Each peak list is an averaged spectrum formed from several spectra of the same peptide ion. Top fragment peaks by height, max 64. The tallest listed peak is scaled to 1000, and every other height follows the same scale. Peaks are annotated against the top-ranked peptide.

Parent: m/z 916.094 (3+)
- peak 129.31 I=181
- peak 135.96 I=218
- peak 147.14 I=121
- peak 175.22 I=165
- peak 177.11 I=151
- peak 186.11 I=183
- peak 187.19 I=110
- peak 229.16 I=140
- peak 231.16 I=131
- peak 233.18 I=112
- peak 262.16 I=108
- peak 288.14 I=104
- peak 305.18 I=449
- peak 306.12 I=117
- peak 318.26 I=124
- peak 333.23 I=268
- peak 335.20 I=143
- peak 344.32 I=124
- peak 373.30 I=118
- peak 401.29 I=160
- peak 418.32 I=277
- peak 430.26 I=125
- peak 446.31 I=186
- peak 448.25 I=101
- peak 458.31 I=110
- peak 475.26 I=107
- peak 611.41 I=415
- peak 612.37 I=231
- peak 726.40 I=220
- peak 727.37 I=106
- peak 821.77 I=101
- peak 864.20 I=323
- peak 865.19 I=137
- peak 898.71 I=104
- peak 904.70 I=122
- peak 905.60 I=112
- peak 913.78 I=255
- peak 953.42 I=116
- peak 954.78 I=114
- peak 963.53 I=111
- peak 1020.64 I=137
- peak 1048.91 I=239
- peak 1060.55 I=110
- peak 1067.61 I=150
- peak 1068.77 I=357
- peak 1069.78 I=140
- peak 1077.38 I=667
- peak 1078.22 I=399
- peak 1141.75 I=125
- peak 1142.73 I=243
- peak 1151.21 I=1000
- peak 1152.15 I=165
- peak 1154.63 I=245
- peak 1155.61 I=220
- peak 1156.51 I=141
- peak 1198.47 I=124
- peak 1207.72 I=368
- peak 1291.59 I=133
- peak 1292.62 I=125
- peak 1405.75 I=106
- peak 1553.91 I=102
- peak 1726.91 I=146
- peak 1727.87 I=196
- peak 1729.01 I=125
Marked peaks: y(1) +R = 175.22 | y(2) +C(cam) = 335.20 | y(3) +I = 448.25 | y(4) +Y = 611.41 | y(5) +D = 726.40 | y(7) +NI = 953.42 | y(8) +N = 1067.61 | y(9) +S = 1154.63 | y(10) +H = 1291.59 | y(12) +FN(deam) = 1553.91 | y(14) +SS = 1727.87 | y(14)++ = 864.20 | y(16)++ +VV = 963.53 | y(17)++ +N = 1020.64 | y(18)++ +G = 1048.91 | y(19)++ +G = 1077.38 | y(20)++ +F = 1151.21 | y(21)++ +L = 1207.72 | b(3) +GAG = 186.11 | b(4) +F = 333.23 | b(5) +L = 446.31 | b(21)++ = 1068.77 | y(2)-NH3 = 318.26 | y(3)-H2O = 430.26 | a(4) = 305.18 | a(5) = 418.32 | b(19)++ or y(16)-H2O++ = 954.78 | y(5) isotope = 727.37 | y(9) isotope = 1155.61 | y(10) isotope = 1292.62 | y(14) isotope = 1729.01
Best hit: GAGFLFGGNVVSSFN(deam)HSNNIDYIC(cam)R
Estimated confidence: toss-up, 60%
Also possible: GAGFLFGGNVVSSFNHSN(deam)NIDYIC(cam)R [long shot, 25%]; GAGFLFGGN(deam)VVSSFNHSNNIDYIC(cam)R [long shot, 5%]; GAGFLFGGNVVSSFNHSNN(deam)IDYIC(cam)R [long shot, 5%]

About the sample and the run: Sample organism: Zea mays. These are HCD spectra. Expect fragment mass errors of up to 0.5 m/z.